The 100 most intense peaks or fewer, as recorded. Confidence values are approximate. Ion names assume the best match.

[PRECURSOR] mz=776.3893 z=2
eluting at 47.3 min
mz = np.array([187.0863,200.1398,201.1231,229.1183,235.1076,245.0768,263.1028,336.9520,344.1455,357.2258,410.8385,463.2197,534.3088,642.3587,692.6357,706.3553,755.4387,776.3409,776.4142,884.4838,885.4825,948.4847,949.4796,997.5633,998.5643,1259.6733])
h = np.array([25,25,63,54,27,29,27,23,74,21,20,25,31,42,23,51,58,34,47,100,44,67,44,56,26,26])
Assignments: y8-CH4SO+ 884.4838, b3+ 344.1455, y8+ 948.4847, a2+ 201.1231, y7-CH4SO+ 755.4387, y9-CH4SO+ 997.5633, b2+ 229.1183, y6+ 706.3553, y8-CH4SO+ isotope 885.4825, y8+ isotope 949.4796, y6-CH4SO+ 642.3587, y4+ 534.3088, y9-CH4SO+ isotope 998.5643, y3-CH4SO+ 357.2258
Call: VEDFIELGDLM[Oxidation]VR (fairly confident)
PTMs: oxidation on M11; Formula: C68H110N16O23S; Monoisotopic mass: 1550.7650 Da; Precursor error: -0.6 ppm; Backbone bonds with an ion: 5 of 12; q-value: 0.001; Species: Chlorobaculum tepidum

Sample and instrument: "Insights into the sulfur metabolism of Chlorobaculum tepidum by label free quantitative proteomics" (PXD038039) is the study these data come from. The sample analysed here came from Chlorobaculum tepidum TLS. Digest: trypsin. These are HCD spectra.